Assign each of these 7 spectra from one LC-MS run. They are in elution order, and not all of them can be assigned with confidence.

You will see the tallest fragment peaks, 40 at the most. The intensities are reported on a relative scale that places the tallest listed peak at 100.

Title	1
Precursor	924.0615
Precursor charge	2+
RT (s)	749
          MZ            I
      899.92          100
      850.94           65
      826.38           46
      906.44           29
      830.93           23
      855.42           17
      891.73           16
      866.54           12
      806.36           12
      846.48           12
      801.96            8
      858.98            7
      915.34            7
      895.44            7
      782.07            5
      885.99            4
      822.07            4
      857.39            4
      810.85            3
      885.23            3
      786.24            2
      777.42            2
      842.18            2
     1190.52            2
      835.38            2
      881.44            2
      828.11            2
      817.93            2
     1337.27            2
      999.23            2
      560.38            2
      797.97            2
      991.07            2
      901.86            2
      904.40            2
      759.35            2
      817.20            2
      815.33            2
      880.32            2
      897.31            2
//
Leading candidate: no reliable match
Measured neutral mass: 1846.108 Da

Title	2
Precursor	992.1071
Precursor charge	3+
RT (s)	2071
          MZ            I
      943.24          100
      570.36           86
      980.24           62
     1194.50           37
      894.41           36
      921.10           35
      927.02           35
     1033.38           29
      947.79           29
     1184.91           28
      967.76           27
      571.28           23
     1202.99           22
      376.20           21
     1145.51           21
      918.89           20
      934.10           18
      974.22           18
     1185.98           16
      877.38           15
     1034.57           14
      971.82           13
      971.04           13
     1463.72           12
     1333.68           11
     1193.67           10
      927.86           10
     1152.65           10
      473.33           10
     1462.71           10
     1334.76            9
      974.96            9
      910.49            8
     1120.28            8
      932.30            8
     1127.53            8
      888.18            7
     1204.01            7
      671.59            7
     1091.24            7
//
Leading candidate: [TMT6plex]-QDTSSEGVSNVEDQNDS[Phospho]DSTPPK[TMT6plex]
How sure: low, 40%
Lower-ranked matches: [TMT6plex]-QDTSSEGVSNVEDQNDSDS[Phospho]TPPK[TMT6plex], low, 40%; [TMT6plex]-QDTSSEGVSNVEDQNDSDST[Phospho]PPK[TMT6plex], very low, 10%
Localization is not certain.
Measured neutral mass: 2973.299 Da
Interpreted peaks for the first candidate: 376.20: y1, 473.33: y2, 570.36: y3, 571.28: y3 13C, 671.59: y4, 877.38: b6, 910.49: b15++, 918.89: y14-H2O++, 967.76: b16++, 971.82: y15++ or y16-H3PO4++, 1033.38: b8, 1034.57: b8 13C, 1120.28: b9, 1152.65: b19++, 1202.99: b20++ or b21-H3PO4++, 1333.68: b11, 1334.76: b11 13C, 1462.71: b12

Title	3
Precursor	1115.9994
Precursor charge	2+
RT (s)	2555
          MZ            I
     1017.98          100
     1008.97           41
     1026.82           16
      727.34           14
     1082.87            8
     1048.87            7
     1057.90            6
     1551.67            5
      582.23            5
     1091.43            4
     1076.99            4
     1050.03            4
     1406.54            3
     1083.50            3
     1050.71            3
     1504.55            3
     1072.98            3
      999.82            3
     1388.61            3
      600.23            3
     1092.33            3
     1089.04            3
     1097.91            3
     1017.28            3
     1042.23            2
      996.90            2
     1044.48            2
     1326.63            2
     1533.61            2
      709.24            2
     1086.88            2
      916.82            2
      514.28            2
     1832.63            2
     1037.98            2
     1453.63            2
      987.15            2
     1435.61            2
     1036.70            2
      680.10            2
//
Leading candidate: [TMT6plex]-APS[Phospho]DSSLGT[Phospho]PSDGRPELR
How sure: very low, 30%
Lower-ranked matches: [TMT6plex]-APS[Phospho]DSS[Phospho]LGTPSDGRPELR, very low, 15%; [TMT6plex]-APS[Phospho]DS[Phospho]SLGTPSDGRPELR, very low, 10%; [TMT6plex]-APSDSS[Phospho]LGT[Phospho]PSDGRPELR, very low, 10%
Localization is not certain.
Measured neutral mass: 2229.984 Da
Interpreted peaks for the first candidate: 514.28: y4, 582.23: b4-H3PO4, 709.24: y6-H2O, 727.34: y6, 916.82: y17-H3PO4++, 1026.82: y9, 1406.54: b12-H3PO4, 1453.63: y14-H3PO4, 1504.55: b12, 1551.67: y14, 1832.63: y17-H3PO4

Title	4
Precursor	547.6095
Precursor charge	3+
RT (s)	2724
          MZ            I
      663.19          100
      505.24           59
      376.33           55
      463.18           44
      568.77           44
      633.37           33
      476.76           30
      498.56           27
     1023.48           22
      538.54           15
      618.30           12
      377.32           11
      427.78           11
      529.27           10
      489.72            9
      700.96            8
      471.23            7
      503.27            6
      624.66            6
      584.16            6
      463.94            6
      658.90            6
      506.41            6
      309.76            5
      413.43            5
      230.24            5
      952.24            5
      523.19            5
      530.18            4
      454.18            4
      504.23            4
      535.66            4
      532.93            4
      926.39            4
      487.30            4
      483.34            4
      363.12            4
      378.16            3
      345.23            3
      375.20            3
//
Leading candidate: [TMT6plex]-APS[Phospho]EEEALEK[TMT6plex]
How sure: fairly high, 95%
PTMs: a TMT 6/10/11-plex tag on the N-terminus, phosphorylation on S3 and a TMT 6/10/11-plex tag on K10; Molecular formula: C62[13C]8H116N13[15N]2O27P; Measured neutral mass: 1639.807 Da
Interpreted peaks: 309.76: y3++, 345.23: y4++, 363.12: b5-H3PO4++, 376.33: y1, 377.32: y1 13C, 427.78: b6-H3PO4++, 463.18: b7-H3PO4++, 476.76: b6++, 487.30: y2-H2O, 503.27: b7-H2O++, 505.24: y2, 506.41: y2 13C, 538.54: y7++, 568.77: b8++, 618.30: y3, 633.37: b9++, 952.24: b6, 1023.48: b7

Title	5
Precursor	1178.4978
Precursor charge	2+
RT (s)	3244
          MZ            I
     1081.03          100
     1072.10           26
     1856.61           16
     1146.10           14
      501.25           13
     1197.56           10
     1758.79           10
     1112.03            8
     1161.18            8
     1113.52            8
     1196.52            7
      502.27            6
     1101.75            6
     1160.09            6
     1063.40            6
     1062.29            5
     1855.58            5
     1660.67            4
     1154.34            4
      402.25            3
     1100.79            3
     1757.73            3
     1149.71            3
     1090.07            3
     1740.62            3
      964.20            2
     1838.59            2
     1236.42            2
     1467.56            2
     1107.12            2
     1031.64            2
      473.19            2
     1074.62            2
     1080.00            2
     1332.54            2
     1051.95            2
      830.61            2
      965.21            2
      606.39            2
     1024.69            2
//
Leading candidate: [TMT6plex]-TAVPPLSEGDGYS[Phospho]S[Phospho]ENTSR
How sure: very low, 35%
Lower-ranked matches: [TMT6plex]-TAVPPLSEGDGYS[Phospho]SENTS[Phospho]R, very low, 15%; [TMT6plex]-TAVPPLSEGDGYSS[Phospho]ENTS[Phospho]R, very low, 10%; [TMT6plex]-TAVPPLSEGDGYS[Phospho]SENT[Phospho]SR, very low, 5%
Localization is not certain.
Measured neutral mass: 2354.981 Da
Interpreted peaks for the first candidate: 402.25: b2, 473.19: a3, 501.25: b3, 964.20: y18-H3PO4++, 1062.29: y9-H3PO4, 1063.40: b9-H2O, 1160.09: y9, 1196.52: b10, 1660.67: y15-H3PO4, 1740.62: y15-H2O, 1757.73: y16-H3PO4, 1758.79: y15, 1838.59: y16-NH3, 1855.58: y16, 1856.61: y17-H3PO4

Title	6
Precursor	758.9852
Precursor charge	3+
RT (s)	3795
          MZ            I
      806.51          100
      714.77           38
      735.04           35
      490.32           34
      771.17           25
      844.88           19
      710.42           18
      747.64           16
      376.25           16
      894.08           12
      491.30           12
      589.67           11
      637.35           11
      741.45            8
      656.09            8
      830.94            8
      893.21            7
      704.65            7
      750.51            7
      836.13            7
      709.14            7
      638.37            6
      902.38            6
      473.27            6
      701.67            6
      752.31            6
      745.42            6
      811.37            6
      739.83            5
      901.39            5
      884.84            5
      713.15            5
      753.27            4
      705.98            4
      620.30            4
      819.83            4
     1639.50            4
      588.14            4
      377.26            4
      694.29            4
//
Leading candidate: [TMT6plex]-VEMYS[Phospho]GSDDDDDFNK[TMT6plex]
How sure: low, 50%
Lower-ranked matches: [TMT6plex]-VEMYSGS[Phospho]DDDDDFNK[TMT6plex], very low, 35%
Localization is not certain.
Measured neutral mass: 2273.934 Da
Interpreted peaks for the first candidate: 376.25: y1, 377.26: y1 13C, 473.27: y2-NH3, 490.32: y2, 491.30: y2 13C, 589.67: b8++, 620.30: y3-NH3, 637.35: y3, 656.09: b10-H3PO4++, 704.65: b10++, 771.17: b12-H3PO4++, 819.83: b12++, 893.21: b13++

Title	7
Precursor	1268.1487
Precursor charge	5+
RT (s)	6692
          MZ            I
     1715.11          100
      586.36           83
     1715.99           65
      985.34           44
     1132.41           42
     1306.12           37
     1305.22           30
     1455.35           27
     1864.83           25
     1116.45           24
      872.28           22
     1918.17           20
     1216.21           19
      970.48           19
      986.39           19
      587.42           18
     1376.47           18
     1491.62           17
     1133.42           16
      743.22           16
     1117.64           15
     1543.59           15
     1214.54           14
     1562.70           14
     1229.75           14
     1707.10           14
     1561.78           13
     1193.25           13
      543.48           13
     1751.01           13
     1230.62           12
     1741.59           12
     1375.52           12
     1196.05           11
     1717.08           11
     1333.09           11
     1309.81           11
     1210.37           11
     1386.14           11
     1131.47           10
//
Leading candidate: unknown
Measured neutral mass: 6335.707 Da

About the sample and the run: Organism(s): Homo sapiens. The sample: strain: HEK293T; material: cells; extract: phosphopeptide enrichment (Fe-NTA); fraction: 2. Proteins were subjected to digestion with trypsin. Fragmentation was carried out by CID, with Orbitrap Fusion Lumos as the instrument. Expect fragment mass errors of up to 0.5 m/z.